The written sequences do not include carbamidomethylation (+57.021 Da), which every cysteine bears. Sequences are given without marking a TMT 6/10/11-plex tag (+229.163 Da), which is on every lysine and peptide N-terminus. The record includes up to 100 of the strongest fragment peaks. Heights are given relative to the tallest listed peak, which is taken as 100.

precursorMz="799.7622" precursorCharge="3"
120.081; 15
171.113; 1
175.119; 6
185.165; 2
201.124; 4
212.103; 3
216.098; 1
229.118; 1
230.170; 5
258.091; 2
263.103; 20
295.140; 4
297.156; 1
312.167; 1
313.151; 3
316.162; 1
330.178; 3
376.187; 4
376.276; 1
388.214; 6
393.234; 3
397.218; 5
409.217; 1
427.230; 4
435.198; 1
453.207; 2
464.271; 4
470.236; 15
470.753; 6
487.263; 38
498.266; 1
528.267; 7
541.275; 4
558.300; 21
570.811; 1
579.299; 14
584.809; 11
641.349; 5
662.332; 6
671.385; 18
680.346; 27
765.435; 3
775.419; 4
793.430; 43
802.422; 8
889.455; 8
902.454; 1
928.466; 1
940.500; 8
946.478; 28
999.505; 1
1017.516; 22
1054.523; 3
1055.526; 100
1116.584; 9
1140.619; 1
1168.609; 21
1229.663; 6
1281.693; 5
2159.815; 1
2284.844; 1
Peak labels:
175.12  y1 +R
487.26  y5
558.30  y6 +A
671.39  y7 +L
802.42  y8 +M
889.46  y9 +S
946.48  y10 +G
1017.52  y11 +A
1116.58  y12 +V
1229.66  y13 +L
393.23  b1 +Y
464.27  b2 +A
579.30  b3 +D
680.35  b4 +T
793.43  b5 +L
940.50  b6 +F
1055.53  b7 +D
1168.61  b8 +I
1281.69  b9 +L
316.16  y3-NH3
470.24  y5-NH3
541.28  y6-NH3
928.47  y10-H2O
999.51  y11-H2O
662.33  b4-H2O
775.42  b5-H2O
765.44  a5
1140.62  a8
171.11  int(VA)
201.12  int(DI-CO)
212.10  int(PGG)
216.10  int(AGS)
229.12  int(DI)
263.10  int(FD)
313.15  int(PGGT)
376.19  int(LFD)
120.08  immonium F
230.17  cleaved tag
Peptide: YADTLFDILVAGSMLAPGGTR - 99%
PTMs: only the fixed ones; Elemental formula: C105[13C]4H174N25[15N]O32S; Precursor error: +1.5 ppm; Intensity explained: 87%; Bond coverage: 17 of 20; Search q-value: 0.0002; Neutral mass: 2396.265 Da; Order not shown by the fragments: P17-T20

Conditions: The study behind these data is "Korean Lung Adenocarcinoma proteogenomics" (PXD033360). Species: Homo sapiens. Conditions of this sample: material: lung tissue; clinical group: never-smoker lung adenocarcinoma without EGFR or ALK alteration; extract: tryptic peptides, high-pH reversed-phase fraction, global proteome; fraction: 24. Digest: trypsin. The measurements used Q Exactive as the mass spectrometer and HCD for fragmentation.